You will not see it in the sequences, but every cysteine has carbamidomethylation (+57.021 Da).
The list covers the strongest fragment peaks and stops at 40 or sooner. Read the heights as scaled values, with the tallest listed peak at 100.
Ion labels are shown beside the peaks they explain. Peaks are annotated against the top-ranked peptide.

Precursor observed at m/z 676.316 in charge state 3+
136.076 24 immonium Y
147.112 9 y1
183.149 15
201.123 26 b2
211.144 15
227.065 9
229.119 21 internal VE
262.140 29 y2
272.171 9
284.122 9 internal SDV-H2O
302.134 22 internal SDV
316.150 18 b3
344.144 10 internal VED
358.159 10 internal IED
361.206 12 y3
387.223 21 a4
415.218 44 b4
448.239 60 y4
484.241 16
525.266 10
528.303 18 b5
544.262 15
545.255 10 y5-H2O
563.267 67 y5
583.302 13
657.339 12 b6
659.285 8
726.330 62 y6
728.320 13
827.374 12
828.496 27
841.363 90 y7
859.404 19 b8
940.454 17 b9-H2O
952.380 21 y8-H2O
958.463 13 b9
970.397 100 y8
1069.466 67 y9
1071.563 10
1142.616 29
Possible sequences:
  ISDVIEDSVVEDYN(deam)SVDK	high
PTMs: deamidation on N14 | Elemental formula: C86H135N19O37 | Calculated mass: 2025.9266 Da | Intensity explained: 80% | Bond coverage: 15 of 17 | Species: Homo sapiens

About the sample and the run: The sample derives from Homo sapiens. The peptides come from proteins digested with trypsin. For these spectra the fragmentation method was HCD.